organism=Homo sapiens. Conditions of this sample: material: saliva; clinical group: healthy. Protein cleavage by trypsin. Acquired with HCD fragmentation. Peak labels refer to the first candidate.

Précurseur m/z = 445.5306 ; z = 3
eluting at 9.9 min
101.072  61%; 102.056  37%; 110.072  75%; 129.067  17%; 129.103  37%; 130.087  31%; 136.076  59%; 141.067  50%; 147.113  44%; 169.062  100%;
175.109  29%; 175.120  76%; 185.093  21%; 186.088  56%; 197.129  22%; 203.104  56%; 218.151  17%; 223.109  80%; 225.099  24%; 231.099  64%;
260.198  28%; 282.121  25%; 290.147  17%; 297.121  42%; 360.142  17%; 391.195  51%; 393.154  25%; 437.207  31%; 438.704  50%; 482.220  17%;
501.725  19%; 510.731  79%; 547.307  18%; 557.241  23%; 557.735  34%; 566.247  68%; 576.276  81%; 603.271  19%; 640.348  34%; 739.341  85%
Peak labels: 169.062 b2-H2O | 739.341 y6 | 576.276 y5 | 510.731 y9++ | 175.120 y1 | 110.072 imm(H) | 566.247 y10-NH3++ | 101.072 imm(Q) | 136.076 imm(Y) | 186.088 int(GQ) | 391.195 y3 | 438.704 y7++ | 297.121 b3-H2O | 102.056 a1 | 282.121 int(GSH) | 225.099 int(SH) | 501.725 y9-H2O++ | 603.271 y11++ | 482.220 y8++ | 290.147 y2
Peptide call: Q(+0.98)GQGSHYGQTDR
Reliability: 90%
Also possible: QGQ(+0.98)GSHYGQTDR (5%)
Mods: deamidation on Q1
Elemental formula: C53H79N19O22
Source protein: Repetin (RPTN, Q6XPR3)
Residues: 421-432
Species: Homo sapiens
Neutral mass: 1333.570 Da